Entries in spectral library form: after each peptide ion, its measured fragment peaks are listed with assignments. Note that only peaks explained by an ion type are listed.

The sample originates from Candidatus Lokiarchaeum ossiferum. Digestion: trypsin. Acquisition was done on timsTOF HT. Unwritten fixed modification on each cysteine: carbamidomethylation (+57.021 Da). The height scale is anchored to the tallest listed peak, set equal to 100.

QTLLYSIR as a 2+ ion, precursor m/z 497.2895
271.176	41	y2-17
325.182	62	b3-18
358.205	32	y3-17
375.231	32	y3
488.282	88	prec-18^2+
520.287	29	y4-18
538.294	67	y4
651.377	100	y5
847.497	35	y7-18
865.506	47	y7
Chance of being right: 0.99

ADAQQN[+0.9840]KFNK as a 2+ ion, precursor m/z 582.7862
257.125	10	internal QQ
258.105	17	b3
261.157	8	y2
368.159	11	b4-18
369.142	7	b4-17
386.168	26	b4
408.218	7	y3
443.191	7	internal DAQQ
445.721	34	y7-17^2+
454.238	21	y7^2+
481.240	15	y8-17^2+
489.754	89	y8^2+
496.219	11	b5-18
497.199	6	b5-17
505.238	5	internal N[+0.9840]KFN
514.227	21	b5
536.322	41	y4
538.265	11	y9-18^2+
538.754	13	y9-17^2+
539.255	14	y9-17^2+ M+1
547.269	42	y9^2+
573.780	35	prec-18^2+
629.248	5	b6
634.324	13	y5-17
651.347	100	y5
762.377	70	y6-17
779.404	100	y6
890.436	38	y7-17
907.462	43	y7
961.476	9	y8-17
978.506	33	y8
Chance of being right: 0.98